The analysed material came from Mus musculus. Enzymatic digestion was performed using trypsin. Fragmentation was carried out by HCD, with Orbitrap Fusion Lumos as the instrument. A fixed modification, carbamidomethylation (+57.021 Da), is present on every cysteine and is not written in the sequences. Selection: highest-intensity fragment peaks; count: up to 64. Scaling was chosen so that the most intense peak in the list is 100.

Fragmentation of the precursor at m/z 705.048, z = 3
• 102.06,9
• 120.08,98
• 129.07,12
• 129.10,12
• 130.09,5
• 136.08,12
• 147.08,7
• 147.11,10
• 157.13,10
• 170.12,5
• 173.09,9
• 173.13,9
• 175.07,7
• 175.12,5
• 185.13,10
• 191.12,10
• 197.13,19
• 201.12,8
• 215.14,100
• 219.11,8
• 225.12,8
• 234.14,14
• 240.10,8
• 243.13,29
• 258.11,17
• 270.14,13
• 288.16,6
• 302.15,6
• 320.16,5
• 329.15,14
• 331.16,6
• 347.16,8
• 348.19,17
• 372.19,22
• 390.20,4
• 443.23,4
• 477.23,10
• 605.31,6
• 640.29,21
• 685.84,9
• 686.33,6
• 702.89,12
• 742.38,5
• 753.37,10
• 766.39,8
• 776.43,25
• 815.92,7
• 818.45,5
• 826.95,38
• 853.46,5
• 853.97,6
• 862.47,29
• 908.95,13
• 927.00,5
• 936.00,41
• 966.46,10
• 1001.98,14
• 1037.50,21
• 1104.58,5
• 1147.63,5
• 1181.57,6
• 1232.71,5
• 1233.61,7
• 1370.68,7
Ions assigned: 147.11: y1 +K, 234.14: y2 +S, 348.19: y3 +N, 477.23: y4 +E, 640.29: y5 +Y, 753.37: y6 +L, 1147.63: y10, 702.89: y12 2+ +TR, 776.43: y13 2+ +F, 826.95: y14 2+ +T, 862.47: y15 2+ +A, 936.00: y16 2+ +F, 243.13: b2 +EI, 390.20: b3 +F, 129.10: y1-H2O, 130.09: y1-NH3, 331.16: y3-NH3, 818.45: y14-NH3 2+, 853.46: y15-H2O 2+, 927.00: y16-H2O 2+, 225.12: b2-H2O, 372.19: b3-H2O, 443.23: b4-H2O, 102.06: a1, 215.14: a2, 157.13: internal-LA-CO, 173.09: internal-AT, 185.13: internal-LA, 191.12: internal-FA-CO, 219.11: internal-FA, 302.15: internal-FAT-H2O, 320.16: internal-FAT, 120.08: F immonium, 136.08: Y immonium, 853.97: y15-H2O 2+ iso1
Match: EIFATFTRPLALLYENSK [99%]
Modified residues: none; Calculated mass: 2112.1255 Da; Explained intensity: 70%; Cleavages seen: 12 of 17; Source protein: Telomere-associated protein RIF1 (Rif1, Q6PR54); Residues the ladder does not order: E1-I2, T7-R8, P9-L12